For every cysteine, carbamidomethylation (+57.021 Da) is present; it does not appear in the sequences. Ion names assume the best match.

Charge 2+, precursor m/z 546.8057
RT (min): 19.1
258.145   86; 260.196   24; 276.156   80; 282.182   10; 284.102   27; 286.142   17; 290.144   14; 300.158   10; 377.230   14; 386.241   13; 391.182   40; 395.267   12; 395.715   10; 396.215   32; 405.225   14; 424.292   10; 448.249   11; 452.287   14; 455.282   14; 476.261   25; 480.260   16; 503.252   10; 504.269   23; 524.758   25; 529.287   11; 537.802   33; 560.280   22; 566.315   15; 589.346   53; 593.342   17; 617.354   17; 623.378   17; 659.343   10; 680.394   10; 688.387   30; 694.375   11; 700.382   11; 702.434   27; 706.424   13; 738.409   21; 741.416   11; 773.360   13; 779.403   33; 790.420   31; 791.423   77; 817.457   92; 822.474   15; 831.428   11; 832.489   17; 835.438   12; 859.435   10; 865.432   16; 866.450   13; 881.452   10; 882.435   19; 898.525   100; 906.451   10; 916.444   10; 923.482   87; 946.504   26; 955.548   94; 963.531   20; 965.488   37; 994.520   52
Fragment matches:
276.16	y2
391.18	y3
504.27	y4
617.35	y5
688.39	y6
898.53	y8
955.55	y9
405.23	b4
476.26	b5
589.35	b6
702.43	b7
817.46	b8
946.50	b9
258.15	y2-H2O
377.23	a4
537.80	prec-H2O^2
282.18	int(PIA)
395.27	int(PIAL)
Suggested sequence: HGPIALIDEK
Estimated confidence: 99%
Mods: none | Calculated mass: 1091.5975 Da | Error: -0.6 ppm | Share of listed intensity explained: 46% | Bonds covered: 8 of 9 | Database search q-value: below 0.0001 | Protein's organism: Myxococcus xanthus
Probable second peptide in the scan: VAGQDSYLLK (2+, m/z 547.30): y2 260.20, y5 623.38, y6 738.41, y8 923.48, y9 994.52

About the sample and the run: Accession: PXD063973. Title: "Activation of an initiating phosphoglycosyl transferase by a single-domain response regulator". Species of origin: Myxococcus xanthus DK 1622. Recorded for this sample: strain: DK1622 background; material: cells. Digest: trypsin. Note that the data were acquired on Orbitrap Exploris 480 with HCD fragmentation.